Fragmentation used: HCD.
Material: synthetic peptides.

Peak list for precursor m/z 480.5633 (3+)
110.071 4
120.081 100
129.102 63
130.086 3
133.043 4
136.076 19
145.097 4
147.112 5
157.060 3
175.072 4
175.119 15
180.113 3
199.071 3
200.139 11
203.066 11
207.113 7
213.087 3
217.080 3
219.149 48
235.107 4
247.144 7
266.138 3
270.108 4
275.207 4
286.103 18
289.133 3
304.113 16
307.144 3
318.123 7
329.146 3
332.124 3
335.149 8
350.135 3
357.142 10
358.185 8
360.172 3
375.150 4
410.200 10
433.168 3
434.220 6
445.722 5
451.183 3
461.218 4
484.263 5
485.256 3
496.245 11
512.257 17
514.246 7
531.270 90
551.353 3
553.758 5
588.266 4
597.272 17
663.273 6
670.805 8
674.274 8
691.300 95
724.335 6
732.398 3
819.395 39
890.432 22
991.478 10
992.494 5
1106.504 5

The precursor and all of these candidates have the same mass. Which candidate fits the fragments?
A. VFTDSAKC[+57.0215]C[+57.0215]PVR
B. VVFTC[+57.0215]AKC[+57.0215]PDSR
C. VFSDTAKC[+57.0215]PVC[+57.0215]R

Selected: C, VFSDTAKC[+57.0215]PVC[+57.0215]R. For the b and y ions, the match counts are 11 for A, 2 for B and 17 for C.

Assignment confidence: 0.99
Peak annotations: 120.08 = Imm-F, 133.04 = Imm-C(cam), 175.07 = int. SD-CO, 175.12 = y1, 199.07 = int. DT-H2O, 200.14 = int. AK, 203.07 = int. SD, 207.11 = int. FS-CO, 217.08 = int. DT, 219.15 = a2, 235.11 = int. FS, 247.14 = b2, 266.14 = y4 2+, 286.10 = int. SDT-H2O, 289.13 = int. KC[+57.0215], 304.11 = int. SDT, 318.12 = y2-NH3, 332.12 = int. FSD-H2O, 335.15 = y2, 350.14 = int. FSD, 360.17 = int. AKC[+57.0215], 375.15 = int. SDTA, 410.20 = y6 2+, 434.22 = y3, 445.72 = y7 2+, 451.18 = int. FSDT, 461.22 = int. TAKC[+57.0215], 485.26 = int. KC[+57.0215]PV, 496.25 = y8 2+, 514.25 = y4-NH3, 531.27 = y4, 553.76 = y9 2+, 588.27 = y10-H2O 2+, 597.27 = y10 2+, 670.81 = y11 2+, 674.27 = y5-NH3, 691.30 = y5, 819.40 = y6, 890.43 = y7, 991.48 = y8, 1106.50 = y9